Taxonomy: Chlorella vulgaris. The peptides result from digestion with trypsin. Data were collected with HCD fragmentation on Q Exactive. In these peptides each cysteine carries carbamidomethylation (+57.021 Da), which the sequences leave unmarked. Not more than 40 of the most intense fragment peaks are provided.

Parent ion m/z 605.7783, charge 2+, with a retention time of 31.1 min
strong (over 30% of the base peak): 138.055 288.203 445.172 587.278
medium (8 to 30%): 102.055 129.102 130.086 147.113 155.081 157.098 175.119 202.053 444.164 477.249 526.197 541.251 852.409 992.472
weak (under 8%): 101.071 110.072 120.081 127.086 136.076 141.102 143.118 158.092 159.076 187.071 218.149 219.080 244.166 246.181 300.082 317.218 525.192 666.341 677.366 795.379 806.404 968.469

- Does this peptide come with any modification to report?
  Yes. To report: oxidation on M2.

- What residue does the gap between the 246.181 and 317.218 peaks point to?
  The interval measures 71.037 and matches alanine (A), residue mass 71.037.

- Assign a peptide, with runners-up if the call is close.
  {"AM(ox)GEESICAVK": "99%"}

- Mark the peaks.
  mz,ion
147.113,y1
246.181,y2
317.218,y3
477.249,y4
677.366,y6
806.404,y7
992.472,y9
219.080,b2
129.102,y1-H2O
130.086,y1-NH3
155.081,b2-CH4SO
102.055,immonium E